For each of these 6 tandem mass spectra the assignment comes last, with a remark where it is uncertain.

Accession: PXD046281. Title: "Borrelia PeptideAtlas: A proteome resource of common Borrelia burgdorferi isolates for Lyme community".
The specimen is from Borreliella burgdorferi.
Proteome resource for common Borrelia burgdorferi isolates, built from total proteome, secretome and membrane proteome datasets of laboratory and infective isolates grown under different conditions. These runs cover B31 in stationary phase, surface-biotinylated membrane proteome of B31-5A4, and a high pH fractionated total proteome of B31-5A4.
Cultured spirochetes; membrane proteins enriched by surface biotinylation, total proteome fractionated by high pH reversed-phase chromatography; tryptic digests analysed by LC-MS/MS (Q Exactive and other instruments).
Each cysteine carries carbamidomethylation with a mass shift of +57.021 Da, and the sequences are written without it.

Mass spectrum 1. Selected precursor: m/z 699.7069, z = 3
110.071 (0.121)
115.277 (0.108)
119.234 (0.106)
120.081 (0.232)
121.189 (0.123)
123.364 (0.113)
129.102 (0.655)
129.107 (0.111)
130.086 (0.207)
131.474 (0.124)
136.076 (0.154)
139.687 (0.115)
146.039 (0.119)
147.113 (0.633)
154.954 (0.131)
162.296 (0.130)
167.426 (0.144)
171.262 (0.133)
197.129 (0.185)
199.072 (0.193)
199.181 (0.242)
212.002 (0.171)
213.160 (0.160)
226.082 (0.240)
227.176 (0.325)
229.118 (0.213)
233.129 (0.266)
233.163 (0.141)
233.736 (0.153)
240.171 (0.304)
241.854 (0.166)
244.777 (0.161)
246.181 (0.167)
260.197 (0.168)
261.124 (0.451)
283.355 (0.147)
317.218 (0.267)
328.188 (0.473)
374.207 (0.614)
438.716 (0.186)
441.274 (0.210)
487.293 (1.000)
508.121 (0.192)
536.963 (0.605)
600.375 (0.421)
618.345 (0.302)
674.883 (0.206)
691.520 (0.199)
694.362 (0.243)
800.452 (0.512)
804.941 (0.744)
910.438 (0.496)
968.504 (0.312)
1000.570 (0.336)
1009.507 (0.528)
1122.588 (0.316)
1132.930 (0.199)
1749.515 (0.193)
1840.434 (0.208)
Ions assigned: -
Proposed sequence: not identified

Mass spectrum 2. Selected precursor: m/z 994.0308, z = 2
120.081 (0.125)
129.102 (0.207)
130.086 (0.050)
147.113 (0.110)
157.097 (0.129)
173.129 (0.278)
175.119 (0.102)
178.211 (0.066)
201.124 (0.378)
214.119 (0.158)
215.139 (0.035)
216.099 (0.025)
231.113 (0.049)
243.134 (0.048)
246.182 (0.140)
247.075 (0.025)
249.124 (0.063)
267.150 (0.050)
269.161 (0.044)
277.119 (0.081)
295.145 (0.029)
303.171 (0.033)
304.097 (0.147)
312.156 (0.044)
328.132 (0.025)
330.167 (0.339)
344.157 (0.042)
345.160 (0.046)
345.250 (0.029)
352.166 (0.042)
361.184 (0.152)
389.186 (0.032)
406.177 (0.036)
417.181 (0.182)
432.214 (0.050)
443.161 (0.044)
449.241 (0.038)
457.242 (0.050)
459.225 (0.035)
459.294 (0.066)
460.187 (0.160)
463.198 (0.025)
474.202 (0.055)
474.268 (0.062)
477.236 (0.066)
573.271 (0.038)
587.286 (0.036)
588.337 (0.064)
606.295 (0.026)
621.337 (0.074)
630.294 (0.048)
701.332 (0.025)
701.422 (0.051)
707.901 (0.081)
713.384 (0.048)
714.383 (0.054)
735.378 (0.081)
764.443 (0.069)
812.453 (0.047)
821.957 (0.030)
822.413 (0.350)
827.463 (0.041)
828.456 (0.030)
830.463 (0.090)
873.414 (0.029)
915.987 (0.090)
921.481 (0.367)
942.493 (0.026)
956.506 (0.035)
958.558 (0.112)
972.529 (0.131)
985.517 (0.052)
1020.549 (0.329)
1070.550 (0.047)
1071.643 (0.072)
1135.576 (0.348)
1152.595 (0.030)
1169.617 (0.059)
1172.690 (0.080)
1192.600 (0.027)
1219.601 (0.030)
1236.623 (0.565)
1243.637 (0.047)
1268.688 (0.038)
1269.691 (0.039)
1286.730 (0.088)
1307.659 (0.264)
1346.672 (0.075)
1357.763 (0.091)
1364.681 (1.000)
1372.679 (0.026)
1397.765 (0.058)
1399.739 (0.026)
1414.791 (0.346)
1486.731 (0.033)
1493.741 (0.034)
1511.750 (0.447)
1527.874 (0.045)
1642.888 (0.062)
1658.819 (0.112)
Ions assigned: [(129.10, "y_1-H2O"), (130.09, "y_1-NH3"), (147.11, "y_1"), (246.18, "y_2"), (345.25, "y_3"), (459.29, "y_4"), (588.34, "y_5"), (701.42, "y_6"), (707.90, "y_13^2"), (764.44, "y_14^2"), (812.45, "y_7-H2O"), (821.96, "y_15^2"), (830.46, "y_7"), (915.99, "y_17^2"), (958.56, "y_8"), (1071.64, "y_9"), (1172.69, "y_10"), (1286.73, "y_11"), (1357.76, "y_12"), (1397.77, "y_13-NH3"), (1414.79, "y_13"), (1527.87, "y_14")]
Proposed sequence: [Acetyl]-IGMDIGANTLKEIENVVK with an M+1 precursor
Est. probability: 99%

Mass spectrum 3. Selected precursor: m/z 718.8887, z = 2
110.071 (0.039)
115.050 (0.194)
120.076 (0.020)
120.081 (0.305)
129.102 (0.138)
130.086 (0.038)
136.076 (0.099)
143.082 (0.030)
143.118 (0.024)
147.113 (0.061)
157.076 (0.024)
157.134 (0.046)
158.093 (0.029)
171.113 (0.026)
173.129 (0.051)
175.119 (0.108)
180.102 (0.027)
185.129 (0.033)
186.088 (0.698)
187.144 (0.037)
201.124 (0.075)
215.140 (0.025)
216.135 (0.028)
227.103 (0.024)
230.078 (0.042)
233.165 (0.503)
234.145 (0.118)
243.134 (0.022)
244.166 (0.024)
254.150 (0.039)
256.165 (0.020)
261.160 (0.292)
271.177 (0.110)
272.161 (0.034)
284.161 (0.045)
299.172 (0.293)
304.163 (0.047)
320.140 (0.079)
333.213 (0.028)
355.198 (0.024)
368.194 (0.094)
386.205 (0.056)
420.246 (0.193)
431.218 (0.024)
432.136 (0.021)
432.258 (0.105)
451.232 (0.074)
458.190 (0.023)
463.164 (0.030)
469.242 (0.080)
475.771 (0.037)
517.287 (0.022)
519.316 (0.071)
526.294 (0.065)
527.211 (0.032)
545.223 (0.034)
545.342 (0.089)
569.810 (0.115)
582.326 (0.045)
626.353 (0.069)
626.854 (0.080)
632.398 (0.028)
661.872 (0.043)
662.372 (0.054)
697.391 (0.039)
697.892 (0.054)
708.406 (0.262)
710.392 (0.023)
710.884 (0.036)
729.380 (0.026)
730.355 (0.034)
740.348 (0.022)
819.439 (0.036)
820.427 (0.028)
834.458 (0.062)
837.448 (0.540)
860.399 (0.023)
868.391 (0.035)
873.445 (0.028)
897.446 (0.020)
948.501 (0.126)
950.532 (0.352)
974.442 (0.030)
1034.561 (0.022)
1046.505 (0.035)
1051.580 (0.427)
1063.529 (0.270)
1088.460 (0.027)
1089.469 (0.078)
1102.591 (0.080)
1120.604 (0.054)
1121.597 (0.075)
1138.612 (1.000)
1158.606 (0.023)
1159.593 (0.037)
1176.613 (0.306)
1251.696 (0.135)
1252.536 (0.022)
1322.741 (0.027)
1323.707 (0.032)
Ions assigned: [(136.08, "imm(Y)"), (158.09, "y_1-NH3"), (175.12, "y_1"), (254.15, "internal-ALS-H2O"), (272.16, "internal-ALS"), (304.16, "y_2"), (431.22, "internal-STIE"), (432.26, "y_3"), (475.77, "y_7^2"), (517.29, "y_8-H2O^2"), (526.29, "y_8^2"), (545.34, "y_4"), (569.81, "y_9^2"), (626.35, "y_10^2"), (626.85, "y_10^2 M+1"), (661.87, "y_11^2"), (662.37, "y_11^2 M+1"), (708.41, "y_5"), (819.44, "y_6-H2O"), (820.43, "y_6-NH3"), (837.45, "y_6"), (873.45, "b_8-H2O"), (950.53, "y_7"), (1034.56, "y_8-NH3"), (1051.58, "y_8"), (1120.60, "y_9-H2O"), (1121.60, "y_9-NH3"), (1138.61, "y_9"), (1251.70, "y_10"), (1322.74, "y_11")]
Proposed sequence: [Acetyl]-AALSTIEYLKER with an M+1 precursor
Est. probability: 90%

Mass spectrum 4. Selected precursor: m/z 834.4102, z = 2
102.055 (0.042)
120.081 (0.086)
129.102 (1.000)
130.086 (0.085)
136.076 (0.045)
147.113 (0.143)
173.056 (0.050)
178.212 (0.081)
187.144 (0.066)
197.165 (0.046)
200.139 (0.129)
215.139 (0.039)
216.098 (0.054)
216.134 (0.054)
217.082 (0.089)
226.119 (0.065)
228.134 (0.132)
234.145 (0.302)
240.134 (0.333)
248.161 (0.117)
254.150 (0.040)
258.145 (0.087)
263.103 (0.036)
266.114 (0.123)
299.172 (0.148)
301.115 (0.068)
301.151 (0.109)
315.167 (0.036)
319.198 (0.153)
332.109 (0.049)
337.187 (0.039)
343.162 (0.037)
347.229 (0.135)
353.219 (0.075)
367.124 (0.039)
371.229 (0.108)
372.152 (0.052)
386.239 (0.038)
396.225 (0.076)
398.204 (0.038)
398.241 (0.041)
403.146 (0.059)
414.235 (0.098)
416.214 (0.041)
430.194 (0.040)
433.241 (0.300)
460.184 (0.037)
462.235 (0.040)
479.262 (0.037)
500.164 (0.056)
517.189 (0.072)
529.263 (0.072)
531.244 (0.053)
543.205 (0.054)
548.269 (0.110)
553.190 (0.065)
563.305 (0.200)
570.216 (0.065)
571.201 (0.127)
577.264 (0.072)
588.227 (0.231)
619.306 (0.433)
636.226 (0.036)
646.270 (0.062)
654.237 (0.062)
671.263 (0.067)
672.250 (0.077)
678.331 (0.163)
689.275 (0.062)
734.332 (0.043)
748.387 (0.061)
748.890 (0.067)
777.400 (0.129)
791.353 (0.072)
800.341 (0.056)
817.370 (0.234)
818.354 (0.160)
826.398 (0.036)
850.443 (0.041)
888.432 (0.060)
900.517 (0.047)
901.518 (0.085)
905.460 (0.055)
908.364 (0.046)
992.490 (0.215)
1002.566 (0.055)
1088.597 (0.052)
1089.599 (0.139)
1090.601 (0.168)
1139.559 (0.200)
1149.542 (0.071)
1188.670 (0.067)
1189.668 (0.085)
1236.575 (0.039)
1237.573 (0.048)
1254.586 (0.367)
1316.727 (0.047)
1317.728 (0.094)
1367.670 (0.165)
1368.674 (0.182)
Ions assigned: [(102.06, "imm(E)"), (120.08, "imm(F)"), (129.10, "y_1-H2O"), (130.09, "y_1-NH3"), (147.11, "y_1"), (216.13, "y_2-H2O"), (234.15, "y_2"), (315.17, "internal-SQV"), (332.11, "internal-DSE"), (343.16, "internal-QVD"), (347.23, "y_3"), (430.19, "internal-SQVD"), (462.24, "internal-FSQV"), (563.31, "y_5"), (678.33, "y_6"), (748.39, "y_13^2"), (748.89, "y_13^2 M+1"), (777.40, "y_7"), (888.43, "y_8-NH3"), (905.46, "y_8"), (992.49, "y_9"), (1139.56, "y_10"), (1236.58, "y_11-H2O"), (1237.57, "y_11-H2O M+1"), (1254.59, "y_11"), (1367.67, "y_12"), (1368.67, "y_12 M+1")]
Proposed sequence: [Acetyl]-EKIDFSQVDSEISK with an M+1 precursor
Est. probability: 99%

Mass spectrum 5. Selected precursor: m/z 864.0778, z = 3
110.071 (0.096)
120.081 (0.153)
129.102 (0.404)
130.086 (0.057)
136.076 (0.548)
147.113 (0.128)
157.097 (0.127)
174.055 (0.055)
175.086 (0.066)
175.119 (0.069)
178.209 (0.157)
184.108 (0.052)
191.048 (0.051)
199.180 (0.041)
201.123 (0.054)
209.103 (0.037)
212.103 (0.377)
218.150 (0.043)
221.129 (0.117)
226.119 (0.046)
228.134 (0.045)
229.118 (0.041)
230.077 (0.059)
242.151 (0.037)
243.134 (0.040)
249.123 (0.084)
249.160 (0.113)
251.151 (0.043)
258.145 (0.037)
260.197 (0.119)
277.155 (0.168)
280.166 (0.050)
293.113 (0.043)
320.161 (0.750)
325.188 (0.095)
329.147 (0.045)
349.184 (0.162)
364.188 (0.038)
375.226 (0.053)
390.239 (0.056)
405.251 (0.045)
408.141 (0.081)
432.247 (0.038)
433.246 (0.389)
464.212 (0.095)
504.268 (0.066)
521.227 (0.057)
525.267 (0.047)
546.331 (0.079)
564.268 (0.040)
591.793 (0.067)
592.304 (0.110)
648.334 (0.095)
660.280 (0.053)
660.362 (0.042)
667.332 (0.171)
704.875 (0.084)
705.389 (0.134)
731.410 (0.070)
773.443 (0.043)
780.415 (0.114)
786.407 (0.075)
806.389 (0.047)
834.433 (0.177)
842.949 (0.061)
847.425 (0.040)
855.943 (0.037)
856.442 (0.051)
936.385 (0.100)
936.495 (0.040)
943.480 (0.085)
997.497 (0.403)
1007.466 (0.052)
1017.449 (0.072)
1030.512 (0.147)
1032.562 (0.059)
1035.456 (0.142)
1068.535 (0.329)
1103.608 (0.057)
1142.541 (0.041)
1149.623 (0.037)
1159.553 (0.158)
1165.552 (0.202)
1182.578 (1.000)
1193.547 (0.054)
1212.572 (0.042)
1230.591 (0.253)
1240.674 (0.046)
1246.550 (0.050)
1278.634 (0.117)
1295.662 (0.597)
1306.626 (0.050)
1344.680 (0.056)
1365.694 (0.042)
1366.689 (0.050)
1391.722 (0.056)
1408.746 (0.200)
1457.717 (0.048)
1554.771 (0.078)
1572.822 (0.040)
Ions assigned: -
Proposed sequence: unassigned

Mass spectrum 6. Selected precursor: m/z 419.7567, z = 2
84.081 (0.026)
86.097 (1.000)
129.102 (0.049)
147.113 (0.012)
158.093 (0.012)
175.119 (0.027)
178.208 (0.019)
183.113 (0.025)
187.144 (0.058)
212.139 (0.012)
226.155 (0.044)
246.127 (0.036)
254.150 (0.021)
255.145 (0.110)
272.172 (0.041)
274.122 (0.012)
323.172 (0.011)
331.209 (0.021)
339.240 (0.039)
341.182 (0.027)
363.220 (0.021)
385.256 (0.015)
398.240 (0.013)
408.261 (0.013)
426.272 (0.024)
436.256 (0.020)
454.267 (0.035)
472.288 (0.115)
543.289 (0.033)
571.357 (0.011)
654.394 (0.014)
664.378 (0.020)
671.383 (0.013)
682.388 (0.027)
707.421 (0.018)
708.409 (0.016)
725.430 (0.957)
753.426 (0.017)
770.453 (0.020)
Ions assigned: [(86.10, "imm(L/I)"), (158.09, "y_1-NH3"), (175.12, "y_1"), (323.17, "b_3-H2O"), (341.18, "b_3"), (385.26, "y_3"), (426.27, "a_4"), (436.26, "b_4-H2O"), (454.27, "b_4")]
Proposed sequence: [Acetyl]-QLGIPLR
Est. probability: 55%
Alternatives: [Acetyl]-QLGILPR, 35%